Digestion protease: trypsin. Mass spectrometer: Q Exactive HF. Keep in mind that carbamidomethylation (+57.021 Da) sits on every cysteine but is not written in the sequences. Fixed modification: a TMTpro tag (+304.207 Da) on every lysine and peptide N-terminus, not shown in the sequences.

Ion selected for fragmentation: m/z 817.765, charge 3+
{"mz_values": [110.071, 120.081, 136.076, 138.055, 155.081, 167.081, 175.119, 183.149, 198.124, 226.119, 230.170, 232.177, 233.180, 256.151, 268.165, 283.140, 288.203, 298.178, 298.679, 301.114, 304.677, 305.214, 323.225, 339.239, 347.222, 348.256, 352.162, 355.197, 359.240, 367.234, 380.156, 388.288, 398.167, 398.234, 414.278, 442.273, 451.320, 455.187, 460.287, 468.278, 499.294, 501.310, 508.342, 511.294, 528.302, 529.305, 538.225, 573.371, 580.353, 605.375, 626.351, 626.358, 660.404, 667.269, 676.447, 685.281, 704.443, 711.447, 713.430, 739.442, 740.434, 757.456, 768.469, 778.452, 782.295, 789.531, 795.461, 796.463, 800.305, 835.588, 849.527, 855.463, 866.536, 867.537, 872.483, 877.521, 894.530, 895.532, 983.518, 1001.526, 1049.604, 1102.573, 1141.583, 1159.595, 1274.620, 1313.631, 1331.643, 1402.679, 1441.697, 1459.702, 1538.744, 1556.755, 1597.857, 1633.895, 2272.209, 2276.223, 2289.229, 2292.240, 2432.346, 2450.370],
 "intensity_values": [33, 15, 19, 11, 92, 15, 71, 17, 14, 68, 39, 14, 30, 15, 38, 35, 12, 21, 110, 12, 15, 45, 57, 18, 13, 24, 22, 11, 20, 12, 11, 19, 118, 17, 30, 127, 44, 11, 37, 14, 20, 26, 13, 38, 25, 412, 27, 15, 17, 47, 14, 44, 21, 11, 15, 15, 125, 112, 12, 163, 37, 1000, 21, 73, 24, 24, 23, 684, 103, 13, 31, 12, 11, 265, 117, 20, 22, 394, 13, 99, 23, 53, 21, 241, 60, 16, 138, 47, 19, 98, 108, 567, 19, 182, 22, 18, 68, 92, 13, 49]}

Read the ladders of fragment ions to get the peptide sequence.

The precursor at m/z 817.765, charge 3+, has a neutral mass of 2450.273 Da.

In the y series, reading runs from the C-terminus and begins at water plus a proton (19.018):
y1 175.119: +156.101 = R
y2 288.203: +113.084 = L/I
y3 359.240: +71.037 = A
y4 460.287: +101.047 = T
y5 573.371: +113.084 = L/I
y6 660.404: +87.033 = S
y7 757.456: +97.052 = P
y8 872.483: +115.027 = D
y9 1001.526: +129.043 = E
y10 1102.573: +101.047 = T
y11 1159.595: +57.022 = G
y12 1274.620: +115.025 = D
y13 1331.643: +57.023 = G
y14 1402.679: +71.036 = A
y15 1459.702: +57.023 = G
y16 1556.755: +97.053 = P
MH+ - last y ion: 894.53 = a gap, left open

b series, reading in from the N-terminus, initial value a proton (1.007):
b1 442.273: +441.266 = H with the terminal +304.21
b2 529.305: +87.032 = S
b3 626.358: +97.053 = P
b4 739.442: +113.084 = L/I
b5 796.463: +57.021 = G
b6 895.532: +99.069 = V
b8 1049.604: +154.072 = a gap consistent with G + P

The peptide assignment is HSPLGVPGAGDGTEDPSLTALR, for which the calculated mass is 2450.273 Da. The masses do not tell L from I, so that choice is not read from the ladders.

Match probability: 0.99
What each peak is: 175.119 is y(1); 288.203 is y(2); 359.240 is y(3); 460.287 is y(4); 573.371 is y(5); 660.404 is y(6); 757.456 is y(7); 872.483 is y(8); 1001.526 is y(9); 1102.573 is y(10); 1159.595 is y(11); 1274.620 is y(12); 1331.643 is y(13); 1402.679 is y(14); 1459.702 is y(15); 1556.755 is y(16); 442.273 is b(1); 529.305 is b(2); 626.358 is b(3); 739.442 is b(4); 796.463 is b(5); 895.532 is b(6); 1049.604 is b(8); 740.434 is y(7)-NH3; 855.463 is y(8)-NH3; 983.518 is y(9)-H2O; 1141.583 is y(11)-H2O; 1313.631 is y(13)-H2O; 1441.697 is y(15)-H2O; 1538.744 is y(16)-H2O; 511.294 is b(2)-H2O; 256.151 is b(2)-H2O 2+; 304.677 is b(3)-H2O 2+; 778.452 is b(5)-H2O; 877.521 is b(6)-H2O; 414.278 is a(1); 501.310 is a(2); 711.447 is a(4); 768.469 is a(5); 867.537 is a(6); 155.081 is int(PG); 226.119 is int(PGA); 268.165 is int(PLG); 283.140 is int(PGAG); 298.178 is int(SPL); 301.114 is int(GAGD); 355.197 is int(SPLG); 367.234 is int(PLGV); 398.167 is int(PGAGD); 455.187 is int(PGAGDG); 110.071 is imm. H; 305.214 is tag ion